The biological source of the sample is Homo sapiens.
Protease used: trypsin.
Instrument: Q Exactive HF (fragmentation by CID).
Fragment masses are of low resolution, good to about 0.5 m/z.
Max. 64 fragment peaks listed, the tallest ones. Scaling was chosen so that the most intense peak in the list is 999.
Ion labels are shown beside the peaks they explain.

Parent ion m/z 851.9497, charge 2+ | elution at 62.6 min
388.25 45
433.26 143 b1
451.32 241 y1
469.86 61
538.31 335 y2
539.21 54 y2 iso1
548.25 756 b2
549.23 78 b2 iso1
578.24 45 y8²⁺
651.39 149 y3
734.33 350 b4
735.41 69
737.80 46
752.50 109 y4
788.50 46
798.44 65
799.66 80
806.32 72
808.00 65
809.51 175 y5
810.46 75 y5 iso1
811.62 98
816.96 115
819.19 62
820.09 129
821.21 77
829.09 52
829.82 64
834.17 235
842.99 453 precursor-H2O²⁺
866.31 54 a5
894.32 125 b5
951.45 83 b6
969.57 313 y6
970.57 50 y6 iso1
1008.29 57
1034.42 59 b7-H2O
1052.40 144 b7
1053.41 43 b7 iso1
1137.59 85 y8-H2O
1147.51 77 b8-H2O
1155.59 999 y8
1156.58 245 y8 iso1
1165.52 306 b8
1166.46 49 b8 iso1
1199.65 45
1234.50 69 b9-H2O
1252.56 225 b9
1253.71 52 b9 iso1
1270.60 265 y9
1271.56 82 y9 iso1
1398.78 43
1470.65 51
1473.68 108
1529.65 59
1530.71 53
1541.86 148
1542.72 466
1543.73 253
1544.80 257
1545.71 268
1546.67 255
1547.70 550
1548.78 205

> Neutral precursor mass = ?
1701.885 Da [(m/z − 1.00728) × 2].

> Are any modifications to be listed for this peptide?
Yes. Modification entry: a TMTpro tag on the N-terminus, carbamidomethylation on C5 and a TMTpro tag on K10.

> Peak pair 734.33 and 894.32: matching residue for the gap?
The distance between the peaks is 159.99, which fits the residue mass of cysteine (C) with carbamidomethylation, 160.03.

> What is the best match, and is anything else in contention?
* [TMTpro]-QDGEC[Carbamidomethyl]GTLSK[TMTpro] (confidence 99%)